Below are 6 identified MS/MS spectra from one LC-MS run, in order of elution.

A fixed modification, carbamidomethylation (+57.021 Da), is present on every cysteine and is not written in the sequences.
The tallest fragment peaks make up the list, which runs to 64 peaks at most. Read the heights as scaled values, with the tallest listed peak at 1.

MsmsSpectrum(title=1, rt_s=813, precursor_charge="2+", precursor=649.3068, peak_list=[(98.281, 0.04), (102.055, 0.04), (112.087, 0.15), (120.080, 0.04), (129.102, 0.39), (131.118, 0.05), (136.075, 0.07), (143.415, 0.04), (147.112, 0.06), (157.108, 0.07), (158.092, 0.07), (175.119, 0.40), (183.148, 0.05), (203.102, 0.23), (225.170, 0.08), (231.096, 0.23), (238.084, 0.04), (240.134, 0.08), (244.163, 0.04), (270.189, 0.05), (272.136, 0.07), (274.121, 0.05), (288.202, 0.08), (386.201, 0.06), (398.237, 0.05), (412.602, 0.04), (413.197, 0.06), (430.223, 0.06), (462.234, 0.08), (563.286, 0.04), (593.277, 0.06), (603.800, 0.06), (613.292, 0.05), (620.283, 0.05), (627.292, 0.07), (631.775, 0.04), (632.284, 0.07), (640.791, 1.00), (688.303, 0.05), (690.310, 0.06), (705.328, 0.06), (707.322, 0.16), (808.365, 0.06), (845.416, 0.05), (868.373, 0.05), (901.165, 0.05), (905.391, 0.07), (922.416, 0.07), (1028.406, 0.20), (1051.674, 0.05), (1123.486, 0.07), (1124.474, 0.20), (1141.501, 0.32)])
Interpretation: RLCYNTNSNR
Estimated probability: 99%
Assigned peaks: Imm-R-NH3 = 112.087, Imm-Y = 136.075, y1-H2O = 157.108, y1-NH3 = 158.092, y1 = 175.119, b2 = 270.189, y2-NH3 = 272.136, int. LC = 274.121, b3-NH3 = 413.197, b3 = 430.223, b4 = 593.277, parent-NH3²⁺ = 640.791, y6-NH3 = 688.303, b5-NH3 = 690.310, y6 = 705.328, b5 = 707.322, b6 = 808.365, y7 = 868.373, b7-NH3 = 905.391, b7 = 922.416, y8 = 1028.406, b9 = 1123.486, y9-NH3 = 1124.474, y9 = 1141.501

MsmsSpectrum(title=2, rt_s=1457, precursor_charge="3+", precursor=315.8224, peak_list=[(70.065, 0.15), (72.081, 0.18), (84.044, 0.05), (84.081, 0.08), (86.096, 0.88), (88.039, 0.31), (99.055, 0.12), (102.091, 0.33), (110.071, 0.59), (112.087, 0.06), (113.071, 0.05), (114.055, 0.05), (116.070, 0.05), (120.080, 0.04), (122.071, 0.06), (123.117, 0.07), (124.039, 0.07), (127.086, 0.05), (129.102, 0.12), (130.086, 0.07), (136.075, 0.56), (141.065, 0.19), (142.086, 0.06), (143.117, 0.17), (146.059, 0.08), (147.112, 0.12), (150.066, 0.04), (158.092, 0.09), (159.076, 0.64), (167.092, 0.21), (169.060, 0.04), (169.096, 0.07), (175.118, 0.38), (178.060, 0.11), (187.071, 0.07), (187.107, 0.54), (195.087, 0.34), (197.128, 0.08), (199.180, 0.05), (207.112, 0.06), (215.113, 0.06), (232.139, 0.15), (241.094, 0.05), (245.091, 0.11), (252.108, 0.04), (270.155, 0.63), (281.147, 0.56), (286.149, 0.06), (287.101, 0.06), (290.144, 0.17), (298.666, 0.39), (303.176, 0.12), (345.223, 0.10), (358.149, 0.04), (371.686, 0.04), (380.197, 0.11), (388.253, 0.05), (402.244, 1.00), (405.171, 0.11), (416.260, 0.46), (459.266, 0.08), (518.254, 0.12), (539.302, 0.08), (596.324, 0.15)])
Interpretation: DAYGHGIGR
Estimated probability: 99%
Assigned peaks: Imm-L/I = 86.096, a1 = 88.039, Imm-H = 110.071, Imm-R-NH3 = 112.087, Imm-Y = 136.075, y1-NH3 = 158.092, a2 = 159.076, int. GH-CO = 167.092, b2-H2O = 169.060, y1 = 175.118, b2 = 187.071, int. GH = 195.087, y2-NH3 = 215.113, y2 = 232.139, int. GHG = 252.108, y5²⁺ = 270.155, y6²⁺ = 298.666, y3 = 345.223, int. YGH = 358.149, y7-NH3²⁺ = 371.686, y7²⁺ = 380.197, y4 = 402.244, y5 = 539.302, y6 = 596.324

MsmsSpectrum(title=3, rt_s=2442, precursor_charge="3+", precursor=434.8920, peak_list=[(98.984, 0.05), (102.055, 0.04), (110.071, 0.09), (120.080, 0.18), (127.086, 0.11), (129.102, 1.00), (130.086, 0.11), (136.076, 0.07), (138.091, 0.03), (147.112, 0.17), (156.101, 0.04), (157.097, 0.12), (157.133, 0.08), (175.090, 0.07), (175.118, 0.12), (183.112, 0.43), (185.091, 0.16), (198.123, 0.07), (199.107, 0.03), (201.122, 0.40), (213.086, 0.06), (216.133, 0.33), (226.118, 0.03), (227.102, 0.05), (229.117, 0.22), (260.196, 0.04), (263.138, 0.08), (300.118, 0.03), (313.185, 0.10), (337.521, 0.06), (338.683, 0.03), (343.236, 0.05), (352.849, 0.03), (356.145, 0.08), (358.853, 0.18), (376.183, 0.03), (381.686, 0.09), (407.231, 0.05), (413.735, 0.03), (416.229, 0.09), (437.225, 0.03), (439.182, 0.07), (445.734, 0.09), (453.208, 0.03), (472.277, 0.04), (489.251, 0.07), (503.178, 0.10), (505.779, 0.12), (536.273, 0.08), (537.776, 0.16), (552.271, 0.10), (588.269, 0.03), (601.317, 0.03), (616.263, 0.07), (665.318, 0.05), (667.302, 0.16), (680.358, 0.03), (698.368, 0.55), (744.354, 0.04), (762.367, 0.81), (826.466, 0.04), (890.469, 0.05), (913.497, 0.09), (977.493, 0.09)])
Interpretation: LDPSKPEEM[Oxidation]IK
Estimated probability: 99%
Assigned peaks: Imm-E = 102.055, y1-H2O = 129.102, y1-NH3 = 130.086, y1 = 147.112, a2 = 201.122, b2 = 229.117, y2 = 260.196, int. DPS = 300.118, int. PSK = 313.185, int. PEE = 356.145, y9³⁺ = 358.853, y6²⁺ = 381.686, y3 = 407.231, y7-CH4SO²⁺ = 413.735, y7-NH3²⁺ = 437.225, y7²⁺ = 445.734, y4-CH4SO = 472.277, y8²⁺ = 489.251, int. PEEM[Oxidation] = 503.178, y9-CH4SO²⁺ = 505.779, y4 = 536.273, y9²⁺ = 537.776, y5-CH4SO = 601.317, int. PEEM[Oxidation]I = 616.263, y5 = 665.318, y6-CH4SO = 698.368, y6-H2O = 744.354, y6 = 762.367, y7-CH4SO = 826.466, y7 = 890.469, y8-CH4SO = 913.497, y8 = 977.493

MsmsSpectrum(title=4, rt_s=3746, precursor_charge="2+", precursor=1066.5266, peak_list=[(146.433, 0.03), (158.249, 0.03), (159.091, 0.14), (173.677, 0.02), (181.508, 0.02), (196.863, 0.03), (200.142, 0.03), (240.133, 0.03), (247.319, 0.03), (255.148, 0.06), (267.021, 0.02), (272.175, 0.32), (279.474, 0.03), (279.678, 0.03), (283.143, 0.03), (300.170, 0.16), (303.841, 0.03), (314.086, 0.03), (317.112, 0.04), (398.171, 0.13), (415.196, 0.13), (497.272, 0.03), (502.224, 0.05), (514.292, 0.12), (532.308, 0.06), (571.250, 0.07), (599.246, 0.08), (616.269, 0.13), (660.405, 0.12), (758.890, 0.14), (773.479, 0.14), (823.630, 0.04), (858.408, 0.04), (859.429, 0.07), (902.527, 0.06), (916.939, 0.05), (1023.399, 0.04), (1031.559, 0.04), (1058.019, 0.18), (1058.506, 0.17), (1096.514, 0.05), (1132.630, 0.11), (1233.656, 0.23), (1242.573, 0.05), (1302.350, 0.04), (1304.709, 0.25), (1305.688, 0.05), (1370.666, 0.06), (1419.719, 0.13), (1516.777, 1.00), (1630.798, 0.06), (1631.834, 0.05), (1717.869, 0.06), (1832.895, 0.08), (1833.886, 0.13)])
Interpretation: WLDSNPDATTEELKEQKK
Estimated probability: 99%
Assigned peaks: Imm-W = 159.091, a2 = 272.175, b2 = 300.170, b3 = 415.196, b4 = 502.224, y4-H2O = 514.292, y4 = 532.308, b5-NH3 = 599.246, b5 = 616.269, y5 = 660.405, y13²⁺ = 758.890, y6 = 773.479, y15²⁺ = 859.429, y7 = 902.527, y16²⁺ = 916.939, y8 = 1031.559, parent-NH3²⁺ = 1058.019, y9 = 1132.630, y10 = 1233.656, y11 = 1304.709, y12 = 1419.719, y13 = 1516.777, y14 = 1630.798, y15 = 1717.869, y16 = 1832.895, y16 isotope = 1833.886

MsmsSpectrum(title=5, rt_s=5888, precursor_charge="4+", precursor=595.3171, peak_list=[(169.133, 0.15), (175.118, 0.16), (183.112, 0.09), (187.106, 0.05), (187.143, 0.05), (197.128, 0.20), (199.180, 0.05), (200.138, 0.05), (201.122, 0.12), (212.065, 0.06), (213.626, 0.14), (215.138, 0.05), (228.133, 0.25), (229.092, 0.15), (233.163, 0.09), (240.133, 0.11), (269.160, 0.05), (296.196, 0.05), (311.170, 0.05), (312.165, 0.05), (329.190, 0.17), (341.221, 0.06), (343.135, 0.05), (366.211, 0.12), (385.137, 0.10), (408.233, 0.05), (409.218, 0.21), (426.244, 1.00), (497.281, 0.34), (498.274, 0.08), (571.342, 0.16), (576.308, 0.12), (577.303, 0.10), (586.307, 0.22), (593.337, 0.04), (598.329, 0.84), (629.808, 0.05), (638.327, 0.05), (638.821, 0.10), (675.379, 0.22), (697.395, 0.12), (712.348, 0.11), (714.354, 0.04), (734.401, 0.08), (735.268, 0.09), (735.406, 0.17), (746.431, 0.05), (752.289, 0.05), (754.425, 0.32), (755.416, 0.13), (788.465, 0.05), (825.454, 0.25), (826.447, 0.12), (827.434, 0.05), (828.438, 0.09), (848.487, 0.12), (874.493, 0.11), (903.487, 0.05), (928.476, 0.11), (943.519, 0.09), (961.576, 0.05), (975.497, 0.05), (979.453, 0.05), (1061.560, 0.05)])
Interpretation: NNNSGPNAKPVISFIAGVTAPPGR
Estimated probability: 90%
Assigned peaks: int. PV-CO = 169.133, y1 = 175.118, int. IS-H2O = 183.112, int. PV = 197.128, int. AK = 200.138, int. IS = 201.122, b2-NH3 = 212.065, y4²⁺ = 213.626, int. AGV = 228.133, b2 = 229.092, y3-NH3 = 312.165, y3 = 329.190, b3 = 343.135, y4-H2O = 408.233, y4-NH3 = 409.218, y4 = 426.244, y5 = 497.281, y6 = 598.329, b13-H2O²⁺ = 638.327, b13-NH3²⁺ = 638.821, y7 = 697.395, b14-NH3²⁺ = 712.348, b8-NH3 = 752.289, y9 = 825.454

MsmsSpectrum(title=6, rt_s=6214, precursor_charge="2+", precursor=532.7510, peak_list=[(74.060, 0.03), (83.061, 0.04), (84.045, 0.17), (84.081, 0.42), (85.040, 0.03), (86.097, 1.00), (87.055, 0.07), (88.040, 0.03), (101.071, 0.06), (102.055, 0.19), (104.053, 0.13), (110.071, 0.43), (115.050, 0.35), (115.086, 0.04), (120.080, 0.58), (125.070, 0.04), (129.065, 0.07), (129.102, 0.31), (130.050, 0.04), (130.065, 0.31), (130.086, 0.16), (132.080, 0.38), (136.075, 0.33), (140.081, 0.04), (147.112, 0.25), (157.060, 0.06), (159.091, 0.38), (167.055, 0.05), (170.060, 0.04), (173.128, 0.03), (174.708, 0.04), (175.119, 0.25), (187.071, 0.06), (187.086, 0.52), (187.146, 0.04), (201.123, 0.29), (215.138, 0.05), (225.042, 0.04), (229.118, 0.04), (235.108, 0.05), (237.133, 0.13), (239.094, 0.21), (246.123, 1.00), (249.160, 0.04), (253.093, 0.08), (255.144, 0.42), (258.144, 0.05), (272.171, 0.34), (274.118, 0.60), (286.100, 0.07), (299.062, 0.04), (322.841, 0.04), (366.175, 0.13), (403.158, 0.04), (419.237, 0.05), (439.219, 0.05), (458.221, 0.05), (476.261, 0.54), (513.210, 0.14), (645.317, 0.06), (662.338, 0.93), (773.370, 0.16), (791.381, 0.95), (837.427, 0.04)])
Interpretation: SWEWGFPR
Estimated probability: 99%
Assigned peaks: Imm-E-H2O = 84.045, Imm-E = 102.055, Imm-F = 120.080, Imm-W = 159.091, y1 = 175.119, a2 = 246.123, y2-NH3 = 255.144, y2 = 272.171, b2 = 274.118, b3 = 403.158, y3 = 419.237, y4 = 476.261, y5-NH3 = 645.317, y5 = 662.338, y6-H2O = 773.370, y6 = 791.381

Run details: This sample is of Mytilus edulis origin. Recorded for this sample: material: digestive gland mitochondria; extract: phosphoprotein enrichment; treatment: hypoxia-reoxygenation (10 min anoxia, 15 min reoxygenation). Protease used: trypsin. Instrument used: Q Exactive.